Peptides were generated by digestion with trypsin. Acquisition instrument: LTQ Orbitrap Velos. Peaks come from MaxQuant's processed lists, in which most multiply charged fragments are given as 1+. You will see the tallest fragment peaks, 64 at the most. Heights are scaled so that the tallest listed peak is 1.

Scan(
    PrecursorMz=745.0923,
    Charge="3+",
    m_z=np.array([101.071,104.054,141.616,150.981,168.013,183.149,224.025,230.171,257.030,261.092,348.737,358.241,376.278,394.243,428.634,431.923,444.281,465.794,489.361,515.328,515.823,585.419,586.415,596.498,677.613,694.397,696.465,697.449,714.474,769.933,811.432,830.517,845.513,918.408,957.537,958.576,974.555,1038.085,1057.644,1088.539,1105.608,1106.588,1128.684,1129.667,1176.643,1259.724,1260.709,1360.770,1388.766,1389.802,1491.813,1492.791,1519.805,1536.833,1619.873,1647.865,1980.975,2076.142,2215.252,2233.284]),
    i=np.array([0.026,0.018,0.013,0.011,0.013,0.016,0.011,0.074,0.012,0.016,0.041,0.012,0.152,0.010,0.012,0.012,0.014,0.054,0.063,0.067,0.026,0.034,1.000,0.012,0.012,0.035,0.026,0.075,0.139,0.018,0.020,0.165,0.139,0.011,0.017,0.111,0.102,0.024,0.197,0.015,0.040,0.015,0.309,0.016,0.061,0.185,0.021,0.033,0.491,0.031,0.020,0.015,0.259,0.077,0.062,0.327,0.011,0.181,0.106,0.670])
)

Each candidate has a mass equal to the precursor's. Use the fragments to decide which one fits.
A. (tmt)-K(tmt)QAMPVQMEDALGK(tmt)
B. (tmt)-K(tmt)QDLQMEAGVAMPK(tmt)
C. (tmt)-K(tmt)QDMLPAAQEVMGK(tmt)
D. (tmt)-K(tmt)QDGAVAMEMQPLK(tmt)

D ((tmt)-K(tmt)QDGAVAMEMQPLK(tmt)).

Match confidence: confident, 99%
Annotated peaks: imm(Q) 101.071; imm(M) 104.054; whole tag 230.171; internal ME 261.092; y1+ 376.278; y2+ 489.361; y3+ 586.415; y4-H2O+ 696.465; y4-NH3+ 697.449; y4+ 714.474; b3+ 830.517; y5+ 845.513; y6-NH3+ 957.537; b5+ 958.576; y6+ 974.555; b6+ 1057.644; y7+ 1105.608; b7+ 1128.684; y8+ 1176.643; b8+ 1259.724; a9+ 1360.770; b9+ 1388.766; a10+ 1491.813; b10+ 1519.805; a11+ 1619.873; b11+ 1647.865; prec+ 2233.284